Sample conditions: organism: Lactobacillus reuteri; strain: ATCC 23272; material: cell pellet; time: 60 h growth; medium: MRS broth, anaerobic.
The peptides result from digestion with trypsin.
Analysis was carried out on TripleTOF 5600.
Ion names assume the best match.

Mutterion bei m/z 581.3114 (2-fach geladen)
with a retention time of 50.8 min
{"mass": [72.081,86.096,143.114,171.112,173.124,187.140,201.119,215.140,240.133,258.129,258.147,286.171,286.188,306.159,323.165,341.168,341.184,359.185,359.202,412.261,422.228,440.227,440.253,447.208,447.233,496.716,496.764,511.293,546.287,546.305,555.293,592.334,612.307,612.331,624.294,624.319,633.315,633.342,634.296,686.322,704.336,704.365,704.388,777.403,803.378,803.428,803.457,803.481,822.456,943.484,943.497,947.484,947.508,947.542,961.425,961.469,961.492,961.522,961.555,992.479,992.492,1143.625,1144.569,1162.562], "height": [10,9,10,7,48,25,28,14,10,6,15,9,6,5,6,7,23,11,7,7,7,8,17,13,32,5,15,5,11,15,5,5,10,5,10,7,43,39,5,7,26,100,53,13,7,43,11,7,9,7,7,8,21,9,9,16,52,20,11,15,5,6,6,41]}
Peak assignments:
- y4, 447.23
- y5 +V, 546.31
- y6 +S, 633.34
- y7 +A, 704.37
- y8 +V, 803.43
- y10 +GT, 961.49
- b2 +SL, 201.12
- b3 +G, 258.15
- b4 +T, 359.19
- y10-H2O, 943.50
- b3-H2O, 240.13
- b4-H2O, 341.18
- b5-H2O, 440.25
- b6-H2O, 511.29
- a2, 173.12
- LG-CO internal, 143.11
- LG internal, 171.11
- imm(V), 72.08
- imm(L/I), 86.10
Likeliest peptide: SLGTVASVGNTR, 99%
Monoisotopic mass: 1160.6149 Da
Intensity explained: 47%
Bond coverage: 7 of 11
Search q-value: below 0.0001
Source protein: FAD-dependent pyridine nucleotide-disulfide oxidoreductase (Lreu_0509, A5VIV3)
Stretches of unproven order: S1-L2, G9-R12